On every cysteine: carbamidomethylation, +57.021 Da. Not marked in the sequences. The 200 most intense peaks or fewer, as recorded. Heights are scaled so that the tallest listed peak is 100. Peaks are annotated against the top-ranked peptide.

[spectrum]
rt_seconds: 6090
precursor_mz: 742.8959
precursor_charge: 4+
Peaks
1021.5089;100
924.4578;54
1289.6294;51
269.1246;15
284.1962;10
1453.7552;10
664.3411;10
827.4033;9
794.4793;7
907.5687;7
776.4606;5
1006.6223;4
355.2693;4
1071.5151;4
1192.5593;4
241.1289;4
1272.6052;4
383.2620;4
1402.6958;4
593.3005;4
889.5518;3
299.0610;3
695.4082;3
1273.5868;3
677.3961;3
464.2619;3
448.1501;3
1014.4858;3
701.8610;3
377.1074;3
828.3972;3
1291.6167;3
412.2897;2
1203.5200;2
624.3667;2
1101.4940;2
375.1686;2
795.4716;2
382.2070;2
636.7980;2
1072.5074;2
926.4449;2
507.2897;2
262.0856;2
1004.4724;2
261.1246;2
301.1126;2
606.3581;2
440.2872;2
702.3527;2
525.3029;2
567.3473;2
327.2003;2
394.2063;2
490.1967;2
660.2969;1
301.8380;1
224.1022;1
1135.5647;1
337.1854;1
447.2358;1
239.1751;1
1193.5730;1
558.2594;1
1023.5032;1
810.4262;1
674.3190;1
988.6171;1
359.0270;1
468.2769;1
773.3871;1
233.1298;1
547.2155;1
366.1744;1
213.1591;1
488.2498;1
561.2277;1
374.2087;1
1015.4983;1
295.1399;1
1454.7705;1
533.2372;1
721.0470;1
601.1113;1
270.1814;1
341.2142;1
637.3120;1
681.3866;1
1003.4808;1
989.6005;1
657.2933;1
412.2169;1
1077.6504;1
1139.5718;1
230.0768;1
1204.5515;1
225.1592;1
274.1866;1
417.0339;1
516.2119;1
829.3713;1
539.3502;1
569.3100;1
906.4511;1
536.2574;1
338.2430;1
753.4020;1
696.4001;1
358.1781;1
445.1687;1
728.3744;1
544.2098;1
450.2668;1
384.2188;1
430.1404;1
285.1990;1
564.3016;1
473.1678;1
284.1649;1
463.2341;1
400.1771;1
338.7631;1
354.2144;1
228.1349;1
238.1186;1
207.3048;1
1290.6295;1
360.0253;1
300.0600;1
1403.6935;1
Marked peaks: 274.1866 y2 +VR | 464.2619 y3 +W[Trp->Kynurenin] | 593.3005 y4 +E | 664.3411 y5 +A | 827.4033 y6 +Y | 924.4578 y7 +P | 1021.5089 y8 +P | 1135.5647 y9 +N | 1192.5593 y10 +G | 1289.6294 y11 +P | 1402.6958 y12 +L | 701.8610 y12^2 | 284.1962 b3 +LGL | 383.2620 b4 +V | 440.2872 b5 +G | 695.4082 b8 +PGT | 794.4793 b9 +V | 907.5687 b10 +L | 1006.6223 b11 +V | 1077.6504 b12 +A | 1453.7552 b15 +DNM[Oxidation] | 447.2358 y3-17 | 906.4511 y7-18 | 1003.4808 y8-18 | 1004.4724 y8-17 | 1272.6052 y11-17 | 636.7980 y11-17^2 | 677.3961 b8-18 | 776.4606 b9-18 | 889.5518 b10-18 | 988.6171 b11-18 | 355.2693 a4 | 412.2897 a5 | 213.1591 internal LV | 230.0768 internal DN | 233.1298 internal M[Oxidation]I-28 | 261.1246 internal M[Oxidation]I | 262.0856 internal NM[Oxidation] | 269.1246 internal PGN | 270.1814 internal GLV | 301.1126 internal ADN | 327.2003 internal GLVG | 358.1781 internal PPY | 366.1744 internal PGNP | 374.2087 internal M[Oxidation]IL | 375.1686 internal NM[Oxidation]I | 382.2070 internal LPGN | 448.1501 internal ADNM[Oxidation] | 488.2498 internal NM[Oxidation]IL | 490.1967 internal DNM[Oxidation]I | 558.2594 internal PPYAE | 567.3473 internal PGTVLV | 285.1990 b3 M+1 | 1193.5730 y10 M+1 | 1290.6295 y11 M+1 | 1403.6935 y12 M+1 | 1454.7705 b15 M+1
Ranking:
1. LGLVGPGTVLVADNM[Oxidation]ILPGNPPYAEW[Trp->Kynurenin]VR (confidence 85%)
Molecular formula: C135H214N34O39S; Calculated mass: 2967.5528 Da; Intensity explained: 81%; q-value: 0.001; Protein match: catechol O-methyltransferase (SMACR_03043, A0A8S8ZNT0); Organism: Sordaria macrospora; Order not shown by the fragments: L1-L3, P6-T8, D13-M15, V27-R28

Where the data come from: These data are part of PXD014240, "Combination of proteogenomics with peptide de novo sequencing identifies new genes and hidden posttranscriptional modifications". Sample: Sordaria macrospora. Conditions of this sample: strain: R19027 (wild type); genotype: wild type; genome: PRJNA391581; material: mycelium; time: 7 days; medium: BMM liquid medium; method: trypsin digestion, pH 8. The peptides result from digestion with trypsin.